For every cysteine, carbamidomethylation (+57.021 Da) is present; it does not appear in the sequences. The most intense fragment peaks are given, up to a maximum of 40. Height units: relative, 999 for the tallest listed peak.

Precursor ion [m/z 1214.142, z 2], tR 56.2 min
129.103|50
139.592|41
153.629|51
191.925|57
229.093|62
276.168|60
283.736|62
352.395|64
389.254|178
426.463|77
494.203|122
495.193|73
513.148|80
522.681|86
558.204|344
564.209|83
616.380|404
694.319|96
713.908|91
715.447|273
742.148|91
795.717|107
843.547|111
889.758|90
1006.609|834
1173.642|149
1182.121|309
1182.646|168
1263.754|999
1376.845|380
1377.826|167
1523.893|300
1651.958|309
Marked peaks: 276.168 y2+, 389.254 y3+, 616.380 y5+, 715.447 y6+, 843.547 y7+, 1006.609 y8+, 1263.754 y11+, 1376.845 y12+, 1523.893 y13+, 1651.958 y14+, 558.204 b6-H2O+, 229.093 GGN internal
Peptide: EAGGNM[Oxidation]SIQFLGTVYKVNILTR
Conf.: 0.90
Modifications: oxidation on M6 | Chemical formula: C107H175N29O33S | Monoisotopic mass: 2426.2628 Da | Share of listed intensity explained: 67% | Bond coverage: 10 of 21

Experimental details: Sample species: Homo sapiens. Protease: trypsin. Method used for fragmentation: HCD.